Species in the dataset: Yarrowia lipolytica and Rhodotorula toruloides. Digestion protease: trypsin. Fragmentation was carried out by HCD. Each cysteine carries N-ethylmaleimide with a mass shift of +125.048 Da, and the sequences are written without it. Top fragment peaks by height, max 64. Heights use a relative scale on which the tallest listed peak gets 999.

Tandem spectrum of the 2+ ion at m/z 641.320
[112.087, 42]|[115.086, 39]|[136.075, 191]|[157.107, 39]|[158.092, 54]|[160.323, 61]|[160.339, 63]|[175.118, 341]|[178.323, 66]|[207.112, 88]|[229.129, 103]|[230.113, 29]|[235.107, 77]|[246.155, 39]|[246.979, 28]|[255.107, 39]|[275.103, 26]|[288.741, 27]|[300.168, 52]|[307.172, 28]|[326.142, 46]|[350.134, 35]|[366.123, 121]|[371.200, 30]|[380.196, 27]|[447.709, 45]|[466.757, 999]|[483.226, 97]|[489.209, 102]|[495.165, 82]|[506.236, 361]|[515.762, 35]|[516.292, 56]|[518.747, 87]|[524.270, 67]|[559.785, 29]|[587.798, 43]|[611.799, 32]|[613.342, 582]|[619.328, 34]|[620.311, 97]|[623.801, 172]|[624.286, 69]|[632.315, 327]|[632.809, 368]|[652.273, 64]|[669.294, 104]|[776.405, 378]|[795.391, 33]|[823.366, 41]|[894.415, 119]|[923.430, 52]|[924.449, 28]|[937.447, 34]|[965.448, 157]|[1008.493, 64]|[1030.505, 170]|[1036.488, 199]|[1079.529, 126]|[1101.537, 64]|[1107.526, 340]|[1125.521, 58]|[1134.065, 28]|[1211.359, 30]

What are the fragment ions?
112.09 (Imm-R-NH3); 136.08 (Imm-Y); 157.11 (y1-H2O); 158.09 (y1-NH3); 175.12 (y1); 207.11 (a2); 229.13 (y2-NH3); 235.11 (b2); 246.16 (y2); 300.17 (y3-NH3); 307.17 (y7++); 350.13 (b3); 371.20 (y4-NH3); 380.20 (y8-NH3++); 447.71 (b8++); 466.76 (y9++); 483.23 (b9++); 489.21 (b4-NH3); 506.24 (b4); 515.76 (y10-NH3++); 516.29 (y6); 518.75 (b10++); 524.27 (y10++); 559.79 (y11++); 613.34 (y7); 632.32 (prec-H2O++); 632.81 (prec-NH3++); 652.27 (b5-NH3); 669.29 (b5); 776.41 (y8); 823.37 (b7); 894.42 (b8); 937.45 (a9); 965.45 (b9); 1008.49 (a10); 1030.51 (y10-NH3); 1036.49 (b10); 1079.53 (a11); 1101.54 (y11-NH3); 1107.53 (b11)

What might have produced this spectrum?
{"YADRYPGAAAAR": 0.99}

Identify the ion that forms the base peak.
m/z 466.757 is y9++: the last 9 residues (RYPGAAAAR), charge 2+.

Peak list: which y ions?
y1, y2, y6, y7, y8, y9, y10 and y11.